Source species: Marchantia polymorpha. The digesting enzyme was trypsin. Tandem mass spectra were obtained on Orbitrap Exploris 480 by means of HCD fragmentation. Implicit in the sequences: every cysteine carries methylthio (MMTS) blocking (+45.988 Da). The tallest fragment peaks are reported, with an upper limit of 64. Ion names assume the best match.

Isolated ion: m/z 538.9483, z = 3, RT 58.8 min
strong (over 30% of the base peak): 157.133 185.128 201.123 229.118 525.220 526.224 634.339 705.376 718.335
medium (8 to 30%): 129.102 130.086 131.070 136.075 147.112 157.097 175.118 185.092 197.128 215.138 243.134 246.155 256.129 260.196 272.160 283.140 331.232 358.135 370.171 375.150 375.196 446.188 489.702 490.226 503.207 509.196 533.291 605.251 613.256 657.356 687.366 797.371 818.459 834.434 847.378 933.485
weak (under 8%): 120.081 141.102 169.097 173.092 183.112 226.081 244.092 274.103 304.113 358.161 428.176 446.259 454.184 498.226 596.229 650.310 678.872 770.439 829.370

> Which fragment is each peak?
129.102  y1-H2O
130.086  y1-NH3
147.112  y1
157.133  a2
185.128  b2
256.129  internal SPA
260.196  y2
272.160  b3
274.103  internal SDA
283.140  internal PAN
304.113  internal TSD
331.232  y3
358.135  internal NQD
370.171  internal SPAN
375.150  internal ATSD
446.259  y4
526.224  internal PANQD
533.291  y5
634.339  y6
687.366  y7-H2O
705.376  y7
797.371  b8
818.459  y8
933.485  y9

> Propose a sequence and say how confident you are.
1) AISPANQDIATSDAIK [confident, 99%]